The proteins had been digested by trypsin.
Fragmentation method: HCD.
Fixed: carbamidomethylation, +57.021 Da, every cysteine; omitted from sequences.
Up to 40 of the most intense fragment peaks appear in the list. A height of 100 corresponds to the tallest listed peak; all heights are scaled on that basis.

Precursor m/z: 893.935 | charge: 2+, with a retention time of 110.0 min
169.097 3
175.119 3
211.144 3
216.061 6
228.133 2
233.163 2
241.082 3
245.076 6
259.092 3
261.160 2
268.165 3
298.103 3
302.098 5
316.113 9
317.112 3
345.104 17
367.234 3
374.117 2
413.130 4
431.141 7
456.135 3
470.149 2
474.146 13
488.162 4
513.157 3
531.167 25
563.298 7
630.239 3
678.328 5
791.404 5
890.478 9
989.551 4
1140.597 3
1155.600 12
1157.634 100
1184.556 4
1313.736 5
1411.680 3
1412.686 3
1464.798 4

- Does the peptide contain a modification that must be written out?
  Yes. To report: carbamylation on the N-terminus.

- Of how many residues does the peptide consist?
  The peptide is 17 residues long.

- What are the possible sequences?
  [Carbamyl]-GDEEGVPAVVIDMSGLR, probability 0.99

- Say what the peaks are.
  169.097 = internal-PA, 175.119 = y1, 216.061 = b2, 241.082 = internal-EE-H2O, 245.076 = internal-DE, 259.092 = internal-EE, 268.165 = internal-VPA, 298.103 = internal-EEG-H2O, 316.113 = internal-EEG, 317.112 = a3, 345.104 = b3, 367.234 = internal-VPAV, 374.117 = internal-DEE, 431.141 = internal-DEEG, 456.135 = b4-H2O, 474.146 = b4, 513.157 = b5-H2O, 531.167 = b5, 563.298 = y5, 630.239 = b6, 678.328 = y6, 791.404 = y7, 890.478 = y8, 989.551 = y9, 1140.597 = y11-NH3, 1157.634 = y11, 1313.736 = y13

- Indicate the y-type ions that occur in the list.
  y1, y5, y6, y7, y8, y9, y11 and y13.